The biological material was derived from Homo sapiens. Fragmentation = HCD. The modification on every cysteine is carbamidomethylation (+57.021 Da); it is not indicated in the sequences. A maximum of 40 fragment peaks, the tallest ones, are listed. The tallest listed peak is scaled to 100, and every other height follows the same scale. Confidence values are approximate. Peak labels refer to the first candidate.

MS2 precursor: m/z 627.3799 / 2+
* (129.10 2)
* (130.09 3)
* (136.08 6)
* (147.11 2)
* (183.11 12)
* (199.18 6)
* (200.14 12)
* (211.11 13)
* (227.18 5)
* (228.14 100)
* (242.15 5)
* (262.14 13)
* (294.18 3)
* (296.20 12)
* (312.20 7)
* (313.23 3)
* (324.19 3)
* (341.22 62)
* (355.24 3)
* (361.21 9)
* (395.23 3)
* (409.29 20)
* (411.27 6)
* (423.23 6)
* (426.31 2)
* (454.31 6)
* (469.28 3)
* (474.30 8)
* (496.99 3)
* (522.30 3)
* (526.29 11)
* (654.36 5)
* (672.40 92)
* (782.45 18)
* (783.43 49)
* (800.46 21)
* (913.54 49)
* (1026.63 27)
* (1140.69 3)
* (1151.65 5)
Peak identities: 147.11 y1; 262.14 y2; 361.21 y3; 474.30 y4; 672.40 y6; 800.46 y7; 913.54 y8; 1026.63 y9; 228.14 b2; 341.22 b3; 454.31 b4; 129.10 y1-H2O; 130.09 y1-NH3; 782.45 y7-H2O; 783.43 y7-NH3; 211.11 b2-NH3; 324.19 b3-NH3; 200.14 a2; 313.23 a3; 426.31 a4; 199.18 internal LL-CO; 227.18 internal LL; 242.15 internal LQ; 294.18 internal PTL-H2O; 312.20 internal PTL; 355.24 internal LLQ; 411.27 internal PTLV; 469.28 internal NLLQ; 526.29 internal PTLVD
Shortlist:
- LNLLQPTLVDK (very strong)
Calculated monoisotopic mass: 1252.7391 Da | Precursor error: +4.9 ppm | Bonds covered: 8 of 10 | Source protein: Interferon-induced helicase C domain-containing protein 1 (IFIH1, Q9BYX4) | Protein positions: 118-128 | Taxon: Homo sapiens